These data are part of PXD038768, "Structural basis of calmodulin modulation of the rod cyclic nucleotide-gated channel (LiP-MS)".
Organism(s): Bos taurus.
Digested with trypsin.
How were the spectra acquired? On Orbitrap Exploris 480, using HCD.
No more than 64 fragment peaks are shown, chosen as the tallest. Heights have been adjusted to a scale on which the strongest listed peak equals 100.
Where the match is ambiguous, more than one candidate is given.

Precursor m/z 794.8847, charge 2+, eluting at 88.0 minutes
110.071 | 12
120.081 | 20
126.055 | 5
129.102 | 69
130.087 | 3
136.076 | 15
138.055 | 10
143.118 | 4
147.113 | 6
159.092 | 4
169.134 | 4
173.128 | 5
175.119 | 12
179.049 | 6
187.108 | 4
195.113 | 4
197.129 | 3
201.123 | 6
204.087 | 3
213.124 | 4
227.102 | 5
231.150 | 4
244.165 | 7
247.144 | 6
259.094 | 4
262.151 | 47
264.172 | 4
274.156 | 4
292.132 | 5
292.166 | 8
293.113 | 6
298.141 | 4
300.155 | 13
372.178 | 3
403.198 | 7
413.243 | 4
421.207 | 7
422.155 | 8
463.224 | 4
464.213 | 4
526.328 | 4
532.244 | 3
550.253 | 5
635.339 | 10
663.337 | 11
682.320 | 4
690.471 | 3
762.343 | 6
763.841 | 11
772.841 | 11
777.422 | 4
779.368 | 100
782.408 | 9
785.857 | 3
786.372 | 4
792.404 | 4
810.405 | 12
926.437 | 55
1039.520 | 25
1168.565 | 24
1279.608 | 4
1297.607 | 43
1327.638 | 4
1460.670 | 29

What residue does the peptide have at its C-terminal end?
Arginine, R.

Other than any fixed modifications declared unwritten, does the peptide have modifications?
No reportable modification.

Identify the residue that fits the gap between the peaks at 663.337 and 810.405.
The match is phenylalanine (F): gap 147.068, residue mass 147.068.

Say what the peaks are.
175.119: y1; 262.151: y2; 464.213: y4; 682.320: y6; 779.368: y7; 926.437: y8; 1039.520: y9; 1168.565: y10; 1297.607: y11; 1460.670: y12; 292.166: b2; 421.207: b3; 550.253: b4; 663.337: b5; 810.405: b6; 762.343: y7-17; 1279.608: y11-18; 274.156: b2-18; 403.198: b3-18; 532.244: b4-18; 264.172: a2; 635.339: a5; 782.408: a6; 786.372: prec-17^2; 259.094: int(EE); 293.113: int(YE); 372.178: int(EEL); 422.155: int(YEE); 120.081: immonium F; 136.076: immonium Y

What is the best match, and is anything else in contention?
KYEELFPAFSDSR
Conf.: 99%

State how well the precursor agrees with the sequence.
The computed m/z is 794.8857; the error is therefore -1.3 ppm.